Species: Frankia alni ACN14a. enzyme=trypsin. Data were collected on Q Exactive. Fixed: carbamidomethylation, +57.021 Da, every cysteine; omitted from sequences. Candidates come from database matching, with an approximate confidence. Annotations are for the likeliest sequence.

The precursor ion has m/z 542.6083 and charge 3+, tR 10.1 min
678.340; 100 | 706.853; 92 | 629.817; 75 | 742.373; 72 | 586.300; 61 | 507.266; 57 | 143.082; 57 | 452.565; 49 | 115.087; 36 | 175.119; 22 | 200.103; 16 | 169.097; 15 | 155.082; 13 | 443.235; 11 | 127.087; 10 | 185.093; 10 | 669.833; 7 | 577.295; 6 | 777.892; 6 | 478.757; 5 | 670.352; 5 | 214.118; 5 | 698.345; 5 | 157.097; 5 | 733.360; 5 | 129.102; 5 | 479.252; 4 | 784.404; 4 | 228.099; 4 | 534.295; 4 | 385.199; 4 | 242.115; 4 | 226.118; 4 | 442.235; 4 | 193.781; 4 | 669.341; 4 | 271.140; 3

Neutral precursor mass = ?
In daltons, 1624.803, from (m/z − 1.00728) × 3.

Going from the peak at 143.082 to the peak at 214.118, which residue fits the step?
The spacing comes out at 71.036. That corresponds to alanine (A), residue mass 71.037.

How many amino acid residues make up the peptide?
A total of 20 residues.

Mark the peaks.
678.340 y16^2
706.853 y17^2
629.817 y15^2
742.373 y18^2
586.300 y14^2
507.266 y12^2
143.082 b2
115.087 a2
175.119 y1
200.103 int AAG
169.097 int PA
155.082 int GP
443.235 y10^2
127.087 int GP-CO
185.093 int PS
669.833 y16-NH3^2
577.295 y14-H2O^2
777.892 y19^2
478.757 y11^2
214.118 b3
698.345 y17-NH3^2
157.097 int PS-CO
242.115 int GPS
226.118 int AGP
669.341 y16-H2O^2
271.140 b4

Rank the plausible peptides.
AAAGPSSAGAAGGGSGPARR, probability 99%